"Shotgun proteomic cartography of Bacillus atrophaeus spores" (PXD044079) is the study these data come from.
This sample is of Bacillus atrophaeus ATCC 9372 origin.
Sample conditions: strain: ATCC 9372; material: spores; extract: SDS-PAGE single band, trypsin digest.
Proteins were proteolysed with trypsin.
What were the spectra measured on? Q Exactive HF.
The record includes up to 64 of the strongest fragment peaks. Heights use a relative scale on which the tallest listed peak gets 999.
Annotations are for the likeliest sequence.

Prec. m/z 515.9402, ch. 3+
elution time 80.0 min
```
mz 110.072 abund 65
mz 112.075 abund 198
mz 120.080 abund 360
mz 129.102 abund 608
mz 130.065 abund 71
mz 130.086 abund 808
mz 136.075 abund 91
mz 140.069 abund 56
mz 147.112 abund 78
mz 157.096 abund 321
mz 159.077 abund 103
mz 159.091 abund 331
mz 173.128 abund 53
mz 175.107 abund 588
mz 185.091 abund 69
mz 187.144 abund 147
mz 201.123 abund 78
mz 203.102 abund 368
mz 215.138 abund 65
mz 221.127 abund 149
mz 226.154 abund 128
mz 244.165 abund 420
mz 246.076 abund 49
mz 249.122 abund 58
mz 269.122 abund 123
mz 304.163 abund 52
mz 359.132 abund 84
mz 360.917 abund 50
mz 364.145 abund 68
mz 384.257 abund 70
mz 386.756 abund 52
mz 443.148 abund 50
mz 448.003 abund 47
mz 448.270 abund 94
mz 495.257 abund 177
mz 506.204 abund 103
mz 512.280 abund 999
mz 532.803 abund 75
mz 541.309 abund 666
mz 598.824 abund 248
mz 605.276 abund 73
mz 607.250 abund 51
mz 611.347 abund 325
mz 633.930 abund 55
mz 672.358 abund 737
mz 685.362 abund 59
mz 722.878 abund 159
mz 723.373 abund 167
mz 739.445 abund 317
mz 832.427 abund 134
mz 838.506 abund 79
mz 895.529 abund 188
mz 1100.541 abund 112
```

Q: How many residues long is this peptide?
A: Its length is 14 residues.

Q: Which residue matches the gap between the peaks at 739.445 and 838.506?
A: Spacing 99.061 -> valine (V), residue mass 99.068.

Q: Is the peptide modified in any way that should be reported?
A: None to report.

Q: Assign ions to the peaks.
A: 147.112 (y1 +K), 244.165 (y2 +P), 512.280 (y5 +PGN), 611.347 (y6 +V), 739.445 (y7 +K), 838.506 (y8 +V), 895.529 (y9 +G), 448.270 (y9++), 541.309 (y10++ +W), 598.824 (y11++ +D), 672.358 (y12++ +F), 722.878 (y13++ +T), 203.102 (b2 +TT), 129.102 (y1-H2O), 130.086 (y1-NH3), 226.154 (y2-H2O), 495.257 (y5-NH3), 532.803 (y10-NH3++), 185.091 (b2-H2O), 175.107 (a2), 157.096 (internal GV), 221.127 (internal TF-CO), 249.122 (internal TF), 269.122 (internal PGN), 359.132 (internal DWG), 384.257 (internal GVKV), 506.204 (internal FDWG), 120.080 (immonium F), 159.091 (immonium W), 723.373 (y13++ M+1)

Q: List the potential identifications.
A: TTFDWGVKVPGNPK (confidence 0.99)

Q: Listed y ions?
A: y1, y2, y5, y6, y7, y8, y9, y10, y11, y12 and y13.

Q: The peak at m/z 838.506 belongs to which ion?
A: Identity of m/z 838.506: y8 - the last 8 residues (VKVPGNPK), charge 1+.